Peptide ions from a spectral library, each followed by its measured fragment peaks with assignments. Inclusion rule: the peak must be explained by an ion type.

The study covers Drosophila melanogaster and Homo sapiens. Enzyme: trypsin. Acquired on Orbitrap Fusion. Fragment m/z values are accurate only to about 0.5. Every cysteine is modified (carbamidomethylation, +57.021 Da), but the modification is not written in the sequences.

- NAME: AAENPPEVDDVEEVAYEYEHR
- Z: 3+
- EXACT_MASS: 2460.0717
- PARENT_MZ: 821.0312
|Mass|intensity|label|
|---|---|---|
|115.2|8|a2|
|136.1|5|imm(Y)|
|143.1|17|b2|
|175.2|7|y1|
|244.1|13|a3|
|272.2|8|b3|
|312.2|9|y2|
|386.2|7|b4|
|423.2|4|y3-H2O|
|441.2|8|y3|
|466.2|4|b5-NH3|
|484.4|4|y7(2+)|
|604.3|11|y4|
|660.5|6|y16(3+)|
|692.9|39|y17(3+)|
|733.3|11|y5|
|734.3|5|y5 13C|
|877.0|5|y14(2+)|
|896.3|16|y6|
|897.3|8|y6 13C|
|967.4|19|y7|
|968.3|11|y7 13C|
|990.2|30|y16(2+)|
|1038.6|100|y17(2+)|
Confidence: almost certain

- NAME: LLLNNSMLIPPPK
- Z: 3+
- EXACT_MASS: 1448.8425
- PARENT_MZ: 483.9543
|Mass|intensity|label|
|---|---|---|
|129.0|64|y1-H2O|
|147.1|42|y1|
|199.1|38|a2|
|219.8|17|y4(2+)|
|227.2|36|b2|
|244.1|28|y2|
|341.2|63|y3|
|438.3|100|y4|
|439.3|21|y4 13C|
|478.3|25|p-H2O(3+)|
Confidence: almost certain

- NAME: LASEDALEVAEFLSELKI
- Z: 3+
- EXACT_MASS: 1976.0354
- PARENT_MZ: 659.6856
|Mass|intensity|label|
|---|---|---|
|120.1|100|imm(F)|
|132.0|44|y1|
|185.0|73|b2|
|187.0|38|y3(2+)|
|260.1|59|y2|
|272.1|31|b3|
|373.2|49|y3|
|425.3|31|y7(2+)|
|559.2|30|a6|
|589.2|76|y5|
|702.3|47|y6|
|829.2|72|b8|
|928.3|35|b9|
|978.4|48|y8|
|1049.4|45|y9|
Confidence: almost certain

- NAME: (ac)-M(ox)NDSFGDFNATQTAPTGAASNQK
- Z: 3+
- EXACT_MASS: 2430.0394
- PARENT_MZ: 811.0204
|Mass|intensity|label|
|---|---|---|
|120.1|10|imm(F)|
|147.1|8|y1|
|190.0|66|b1|
|389.1|8|y3|
|419.0|15|b3|
|437.2|24|y9(2+)|
|476.2|12|y4|
|488.1|13|b4-H2O|
|506.1|14|b4|
|547.2|13|y5|
|618.2|8|y6|
|630.2|12|b11(2+)|
|636.0|8|b5-NH3|
|675.2|17|y7|
|776.3|9|y8|
|804.9|8|p-H2O(3+)|
|855.3|9|y9-H2O|
|856.2|12|y9-NH3|
|873.3|100|y9|
|874.3|48|y9 13C|
|944.3|19|y10|
|945.3|8|y10 13C|
|1045.3|20|y11|
|1046.4|13|y11 13C|
Confidence: almost certain

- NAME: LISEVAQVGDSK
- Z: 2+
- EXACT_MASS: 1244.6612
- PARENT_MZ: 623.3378
|Mass|intensity|label|
|---|---|---|
|129.1|53|y1-H2O|
|147.1|21|y1|
|199.2|100|a2|
|216.1|21|y2-H2O|
|227.1|38|b2|
|234.1|21|y2|
|406.2|13|y4|
|505.3|23|y5|
|566.9|16|y11(2+)|
|614.3|32|p-H2O(2+)|
|704.3|38|y7|
|705.2|18|y7 13C|
|803.3|36|y8|
|804.2|18|y8 13C|
|1019.3|77|y10|
|1020.3|38|y10 13C|
Confidence: almost certain